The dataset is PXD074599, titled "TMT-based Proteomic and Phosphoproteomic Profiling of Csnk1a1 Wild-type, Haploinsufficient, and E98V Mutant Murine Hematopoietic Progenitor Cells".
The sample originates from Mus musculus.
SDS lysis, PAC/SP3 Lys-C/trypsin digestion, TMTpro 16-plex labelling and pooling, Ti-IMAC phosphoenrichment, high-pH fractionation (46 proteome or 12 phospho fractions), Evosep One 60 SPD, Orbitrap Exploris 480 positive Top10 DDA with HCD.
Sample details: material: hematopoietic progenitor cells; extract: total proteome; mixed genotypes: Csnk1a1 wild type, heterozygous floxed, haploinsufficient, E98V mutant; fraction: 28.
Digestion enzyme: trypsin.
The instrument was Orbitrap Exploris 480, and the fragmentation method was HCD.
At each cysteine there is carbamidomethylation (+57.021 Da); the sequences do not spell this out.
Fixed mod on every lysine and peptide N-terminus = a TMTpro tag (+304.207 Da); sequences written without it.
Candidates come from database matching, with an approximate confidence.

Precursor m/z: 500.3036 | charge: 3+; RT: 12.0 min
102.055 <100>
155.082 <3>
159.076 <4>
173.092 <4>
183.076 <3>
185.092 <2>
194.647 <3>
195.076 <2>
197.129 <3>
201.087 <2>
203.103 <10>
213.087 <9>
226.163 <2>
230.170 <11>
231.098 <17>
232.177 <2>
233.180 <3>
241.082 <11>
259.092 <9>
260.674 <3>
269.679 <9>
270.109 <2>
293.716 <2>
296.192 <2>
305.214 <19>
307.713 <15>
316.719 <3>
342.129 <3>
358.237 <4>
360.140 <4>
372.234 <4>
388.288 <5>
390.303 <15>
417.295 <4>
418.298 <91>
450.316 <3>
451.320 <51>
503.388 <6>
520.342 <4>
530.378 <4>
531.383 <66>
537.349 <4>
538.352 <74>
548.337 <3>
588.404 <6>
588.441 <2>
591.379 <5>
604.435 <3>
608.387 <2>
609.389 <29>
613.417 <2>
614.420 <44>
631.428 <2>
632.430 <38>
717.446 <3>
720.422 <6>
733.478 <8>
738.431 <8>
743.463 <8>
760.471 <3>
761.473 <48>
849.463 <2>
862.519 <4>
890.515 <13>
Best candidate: LITEEASK (prob. 99%)
Modifications: only the fixed ones; Cleavages seen: 7 of 7; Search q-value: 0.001; From protein: Isocitrate dehydrogenase [NAD] subunit alpha, mitochondrial (Idh3a, Q9D6R2); Taxon: Mus musculus
Identified fragments:
102.055 <100> immonium E
155.082 <3> ?
159.076 <4> int AS
173.092 <4> int EA-CO
183.076 <3> int EA-H2O
185.092 <2> ?
194.647 <3> ?
195.076 <2> ?
197.129 <3> ?
201.087 <2> int EA
203.103 <10> int TE-CO
213.087 <9> int TE-H2O
226.163 <2> y1 2+
230.170 <11> ?
231.098 <17> int TE
232.177 <2> ?
233.180 <3> ?
241.082 <11> int EE-H2O
259.092 <9> int EE
260.674 <3> y2-H2O 2+
269.679 <9> y2 2+
270.109 <2> ?
293.716 <2> ?
296.192 <2> y3-H2O 2+
305.214 <19> cleaved tag
307.713 <15> ?
316.719 <3> ?
342.129 <3> int TEE-H2O
358.237 <4> ?
360.140 <4> int TEE
372.234 <4> ?
388.288 <5> ?
390.303 <15> a1
417.295 <4> ?
418.298 <91> b1
450.316 <3> ?
451.320 <51> y1
503.388 <6> a2
520.342 <4> y2-H2O
530.378 <4> ?
531.383 <66> b2
537.349 <4> ?
538.352 <74> y2
548.337 <3> ?
588.404 <6> ?
588.441 <2> ?
591.379 <5> y3-H2O
604.435 <3> a3
608.387 <2> ?
609.389 <29> y3
613.417 <2> ?
614.420 <44> b3-H2O
631.428 <2> ?
632.430 <38> b3
717.446 <3> ?
720.422 <6> y4-H2O
733.478 <8> a4
738.431 <8> y4
743.463 <8> b4-H2O
760.471 <3> ?
761.473 <48> b4
849.463 <2> y5-H2O
862.519 <4> a5
890.515 <13> b5